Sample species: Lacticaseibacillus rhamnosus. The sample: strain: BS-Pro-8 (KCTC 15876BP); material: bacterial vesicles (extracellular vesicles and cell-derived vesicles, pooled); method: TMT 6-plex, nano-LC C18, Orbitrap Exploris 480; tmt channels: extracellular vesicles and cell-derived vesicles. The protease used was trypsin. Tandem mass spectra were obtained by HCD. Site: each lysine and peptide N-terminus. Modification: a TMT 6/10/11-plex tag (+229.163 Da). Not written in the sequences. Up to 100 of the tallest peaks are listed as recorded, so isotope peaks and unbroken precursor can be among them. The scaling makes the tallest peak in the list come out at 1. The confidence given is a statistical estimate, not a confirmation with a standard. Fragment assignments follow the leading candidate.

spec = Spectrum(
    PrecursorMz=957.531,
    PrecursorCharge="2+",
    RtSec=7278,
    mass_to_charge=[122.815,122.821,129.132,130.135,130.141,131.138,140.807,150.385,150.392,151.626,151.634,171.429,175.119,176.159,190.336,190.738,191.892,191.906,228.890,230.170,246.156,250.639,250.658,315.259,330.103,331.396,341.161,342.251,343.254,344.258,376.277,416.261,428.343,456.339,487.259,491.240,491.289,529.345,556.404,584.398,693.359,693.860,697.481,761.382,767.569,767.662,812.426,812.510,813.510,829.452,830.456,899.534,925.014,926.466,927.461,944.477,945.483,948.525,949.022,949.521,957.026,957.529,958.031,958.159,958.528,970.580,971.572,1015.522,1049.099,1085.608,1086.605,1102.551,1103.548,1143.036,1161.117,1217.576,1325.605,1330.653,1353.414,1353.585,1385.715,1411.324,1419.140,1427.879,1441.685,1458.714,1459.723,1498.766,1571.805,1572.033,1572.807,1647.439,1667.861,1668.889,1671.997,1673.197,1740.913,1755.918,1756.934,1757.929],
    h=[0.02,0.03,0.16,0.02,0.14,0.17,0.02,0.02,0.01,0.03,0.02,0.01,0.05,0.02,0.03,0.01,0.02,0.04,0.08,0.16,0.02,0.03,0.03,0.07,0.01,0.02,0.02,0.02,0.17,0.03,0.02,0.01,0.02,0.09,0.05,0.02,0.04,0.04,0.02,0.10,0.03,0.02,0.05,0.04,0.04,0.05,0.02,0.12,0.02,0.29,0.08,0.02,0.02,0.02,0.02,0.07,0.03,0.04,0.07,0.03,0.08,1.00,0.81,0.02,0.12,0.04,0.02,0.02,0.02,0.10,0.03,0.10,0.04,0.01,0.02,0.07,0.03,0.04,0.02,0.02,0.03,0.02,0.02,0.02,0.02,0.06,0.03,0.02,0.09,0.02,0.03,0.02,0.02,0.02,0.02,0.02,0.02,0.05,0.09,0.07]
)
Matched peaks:
y1	175.119
y2	246.156
y4	416.261
y5	529.345
y8	829.452
y9	944.477
y10	1015.522
y11	1102.551
y12	1217.576
y13	1330.653
y14	1458.714
y15	1571.805
b1	343.254
b2	456.339
b3	584.398
b4	697.481
b5	812.510
b6	899.534
b7	970.580
b8	1085.608
b11	1385.715
b14	1668.889
y8-NH3	812.426
y9-H2O	926.466
y14-NH3	1441.685
a1	315.259
a2	428.343
a3	556.404
precursor-H2O 2+	948.525
precursor-NH3 2+	949.022
precursor 2+	957.529
cleaved tag	230.170
reporter ion	129.132
reporter ion	130.135
reporter ion	130.141
reporter ion	131.138
b1 isotope	344.258
b5 isotope	813.510
y8 isotope	830.456
y9 isotope	945.483
precursor-NH3 2+ isotope	949.521
precursor 2+ isotope	958.031
precursor 2+ 2nd isotope	958.528
b8 isotope	1086.605
y11 isotope	1103.548
y14 isotope	1459.723
y15 isotope	1572.807
Rank 1: LIQIDSAN(+0.98)GNELAVAR [near certain]
Elemental formula: C79[13C]4H141N22[15N]O28; Share of listed intensity explained: 77%; Measured neutral mass: 1913.047 Da; Order not shown by the fragments: G9-E11, A13-V14